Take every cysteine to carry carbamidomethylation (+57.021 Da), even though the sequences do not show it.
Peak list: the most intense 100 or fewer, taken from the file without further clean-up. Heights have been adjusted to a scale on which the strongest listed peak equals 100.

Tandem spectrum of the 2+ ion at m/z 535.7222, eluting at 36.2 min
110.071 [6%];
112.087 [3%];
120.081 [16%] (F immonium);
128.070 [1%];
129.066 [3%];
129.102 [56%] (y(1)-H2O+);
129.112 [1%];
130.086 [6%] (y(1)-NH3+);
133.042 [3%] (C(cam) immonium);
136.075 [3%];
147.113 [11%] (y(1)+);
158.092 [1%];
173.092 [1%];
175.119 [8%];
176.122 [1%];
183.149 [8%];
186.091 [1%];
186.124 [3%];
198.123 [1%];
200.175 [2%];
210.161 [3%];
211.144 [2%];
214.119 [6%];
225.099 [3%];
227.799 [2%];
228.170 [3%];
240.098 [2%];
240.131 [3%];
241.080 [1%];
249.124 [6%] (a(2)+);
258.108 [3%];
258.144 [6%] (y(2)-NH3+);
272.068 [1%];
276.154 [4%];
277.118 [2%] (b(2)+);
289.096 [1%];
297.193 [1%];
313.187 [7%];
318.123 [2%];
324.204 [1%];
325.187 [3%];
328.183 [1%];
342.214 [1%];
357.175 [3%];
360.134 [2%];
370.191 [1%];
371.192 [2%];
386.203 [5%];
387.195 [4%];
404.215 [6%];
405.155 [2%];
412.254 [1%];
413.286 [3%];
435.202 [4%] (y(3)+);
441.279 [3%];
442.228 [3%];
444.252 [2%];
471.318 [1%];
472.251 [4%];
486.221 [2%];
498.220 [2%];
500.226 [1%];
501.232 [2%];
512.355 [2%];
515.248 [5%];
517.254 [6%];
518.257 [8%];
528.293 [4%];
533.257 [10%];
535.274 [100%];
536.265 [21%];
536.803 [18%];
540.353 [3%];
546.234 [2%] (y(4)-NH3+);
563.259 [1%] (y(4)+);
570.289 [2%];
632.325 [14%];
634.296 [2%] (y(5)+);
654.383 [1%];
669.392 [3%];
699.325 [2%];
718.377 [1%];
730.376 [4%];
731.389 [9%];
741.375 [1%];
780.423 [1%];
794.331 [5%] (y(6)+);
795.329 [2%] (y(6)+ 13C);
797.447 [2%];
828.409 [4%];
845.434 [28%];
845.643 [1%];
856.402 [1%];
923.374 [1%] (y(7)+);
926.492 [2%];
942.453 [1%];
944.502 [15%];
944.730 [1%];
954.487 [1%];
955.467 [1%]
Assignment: FECAQCQK [near certain, 99%]
Mods: only the fixed ones
Calculated mass: 1069.4321 Da
Cleavages seen: 6 of 7
Protein: Transcription factor Sp2 (Sp2, Q9D2H6)
Residues: 584-591
Taxon: Mus musculus

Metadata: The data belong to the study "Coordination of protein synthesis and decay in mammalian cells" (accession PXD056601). Species of origin: Mus musculus. Proteins were digested with trypsin. Spectra were recorded on Orbitrap Exploris 480 using HCD fragmentation.